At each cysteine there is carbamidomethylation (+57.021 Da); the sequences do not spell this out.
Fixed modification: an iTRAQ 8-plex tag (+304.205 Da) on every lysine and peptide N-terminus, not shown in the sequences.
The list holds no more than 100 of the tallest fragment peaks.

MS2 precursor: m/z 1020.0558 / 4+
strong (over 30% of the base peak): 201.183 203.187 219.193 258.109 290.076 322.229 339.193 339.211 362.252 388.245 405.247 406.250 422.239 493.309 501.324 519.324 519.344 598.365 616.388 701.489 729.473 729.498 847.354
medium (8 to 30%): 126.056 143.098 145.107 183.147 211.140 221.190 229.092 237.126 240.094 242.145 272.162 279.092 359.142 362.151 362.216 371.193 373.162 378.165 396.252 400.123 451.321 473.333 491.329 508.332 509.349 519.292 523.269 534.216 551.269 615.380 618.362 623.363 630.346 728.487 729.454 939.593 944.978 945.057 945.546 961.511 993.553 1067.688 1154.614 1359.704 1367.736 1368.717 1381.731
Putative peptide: TLPIPLQETYDVCEQPPPLNVLTPYRDDGK
Match confidence: 90%
Alternative assignments: none close
Theoretical neutral mass: 4076.1390 Da
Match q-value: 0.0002
From protein: Actin-binding protein WASF1 (Wasf1, Q5BJU7)
Neutral mass: 4076.194 Da
Residues the ladder does not order: P5-Q7, E8-Q15, P17-V21, L22-T23, P24-D27
Matched peaks:
y1	451.321
y2	508.332
y3	623.363
y7	1154.614
y9	1368.717
y14(3+)	630.346
y15(2+)	993.553
b1	406.250
b2	519.344
b3	616.388
b4	729.473
b7	1067.688
b2-H2O	501.324
precursor(3+)	1359.704

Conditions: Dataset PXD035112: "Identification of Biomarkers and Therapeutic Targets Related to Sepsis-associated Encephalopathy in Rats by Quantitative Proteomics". The sample was sourced from Rattus norvegicus. The enzyme used for digestion was trypsin. What were the spectra measured on? TripleTOF 5600.